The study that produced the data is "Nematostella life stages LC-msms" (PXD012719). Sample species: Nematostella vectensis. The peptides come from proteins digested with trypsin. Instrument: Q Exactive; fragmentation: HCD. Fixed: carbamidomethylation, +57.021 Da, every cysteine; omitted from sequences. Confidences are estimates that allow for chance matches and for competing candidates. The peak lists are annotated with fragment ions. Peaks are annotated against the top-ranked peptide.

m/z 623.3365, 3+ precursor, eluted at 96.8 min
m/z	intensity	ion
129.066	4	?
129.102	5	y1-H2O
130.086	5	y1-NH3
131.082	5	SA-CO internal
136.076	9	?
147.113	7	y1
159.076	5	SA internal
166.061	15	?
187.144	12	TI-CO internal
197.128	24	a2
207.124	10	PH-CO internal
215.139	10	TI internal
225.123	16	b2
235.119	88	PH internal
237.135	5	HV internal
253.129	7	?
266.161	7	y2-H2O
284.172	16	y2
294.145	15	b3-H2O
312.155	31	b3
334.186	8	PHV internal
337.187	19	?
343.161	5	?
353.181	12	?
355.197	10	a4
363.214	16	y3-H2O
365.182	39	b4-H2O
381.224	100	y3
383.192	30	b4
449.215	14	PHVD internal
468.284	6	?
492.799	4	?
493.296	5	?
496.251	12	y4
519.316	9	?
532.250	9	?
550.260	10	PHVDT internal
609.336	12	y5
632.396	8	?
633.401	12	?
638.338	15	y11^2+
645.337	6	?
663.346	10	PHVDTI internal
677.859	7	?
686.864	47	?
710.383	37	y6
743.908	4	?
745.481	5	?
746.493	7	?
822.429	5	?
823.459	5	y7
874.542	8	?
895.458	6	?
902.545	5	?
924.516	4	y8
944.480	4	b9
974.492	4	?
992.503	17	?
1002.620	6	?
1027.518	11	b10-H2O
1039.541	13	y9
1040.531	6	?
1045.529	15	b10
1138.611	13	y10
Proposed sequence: (pyro)-QLSAIPHVDTITIDPHK, probability 0.99
PTMs: cyclisation to pyroglutamate on the N-terminus; Error: +2.0 ppm; Measured neutral mass: 1866.988 Da; Stretches of unproven order: Q1-L2, I5-P6